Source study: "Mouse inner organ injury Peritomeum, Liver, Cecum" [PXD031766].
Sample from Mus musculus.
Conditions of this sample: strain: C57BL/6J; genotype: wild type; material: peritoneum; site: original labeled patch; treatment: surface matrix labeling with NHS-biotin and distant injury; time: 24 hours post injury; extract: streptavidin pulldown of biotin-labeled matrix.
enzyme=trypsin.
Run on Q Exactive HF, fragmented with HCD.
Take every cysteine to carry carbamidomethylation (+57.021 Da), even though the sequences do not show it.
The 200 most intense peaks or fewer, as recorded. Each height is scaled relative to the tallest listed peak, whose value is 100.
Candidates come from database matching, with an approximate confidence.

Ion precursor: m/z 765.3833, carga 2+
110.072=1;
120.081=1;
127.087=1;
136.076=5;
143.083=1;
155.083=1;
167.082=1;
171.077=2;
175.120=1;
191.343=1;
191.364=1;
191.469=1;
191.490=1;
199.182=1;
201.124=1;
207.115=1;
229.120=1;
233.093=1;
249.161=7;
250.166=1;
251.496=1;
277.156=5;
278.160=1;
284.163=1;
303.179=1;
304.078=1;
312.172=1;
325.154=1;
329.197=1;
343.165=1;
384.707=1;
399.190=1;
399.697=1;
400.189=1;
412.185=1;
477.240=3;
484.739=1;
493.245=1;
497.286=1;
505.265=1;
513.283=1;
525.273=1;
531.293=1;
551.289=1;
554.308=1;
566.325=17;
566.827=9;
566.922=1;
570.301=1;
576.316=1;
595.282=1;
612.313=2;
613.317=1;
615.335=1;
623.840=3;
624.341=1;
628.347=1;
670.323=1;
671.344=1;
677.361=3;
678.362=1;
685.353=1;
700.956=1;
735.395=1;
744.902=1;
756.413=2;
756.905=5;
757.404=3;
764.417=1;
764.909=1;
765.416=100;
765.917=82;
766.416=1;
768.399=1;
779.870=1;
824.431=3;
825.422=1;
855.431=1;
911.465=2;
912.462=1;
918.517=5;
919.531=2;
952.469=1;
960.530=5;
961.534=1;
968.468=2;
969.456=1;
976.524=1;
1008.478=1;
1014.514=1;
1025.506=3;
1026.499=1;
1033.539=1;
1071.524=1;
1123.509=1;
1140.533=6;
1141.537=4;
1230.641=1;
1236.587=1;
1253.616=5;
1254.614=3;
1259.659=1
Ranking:
1. YLIDNSFTVSSGAR: secure, 99%
Monoisotopic mass: 1528.7522 Da
Error: -0.1 ppm
Backbone bonds with an ion: 10 of 13
Precursor neutral mass: 1528.752 Da
Ion assignments: 175.120 (y1+); 303.179 (y3+); 477.240 (y5+); 576.316 (y6+); 677.361 (y7+); 824.431 (y8+); 911.465 (y9+); 1025.506 (y10+); 1140.533 (y11+); 1253.616 (y12+); 277.156 (b2+); 505.265 (b4+); 1008.478 (y10-NH3+); 1123.509 (y11-NH3+); 1236.587 (y12-NH3+); 249.161 (a2+); 201.124 (internal-TV); 229.120 (internal-ID); 343.165 (internal-IDN); 120.081 (imm. F); 136.076 (imm. Y); 250.166 (a2+ isotope); 278.160 (b2+ isotope); 678.362 (y7+ isotope); 912.462 (y9+ isotope); 1141.537 (y11+ isotope); 1254.614 (y12+ isotope)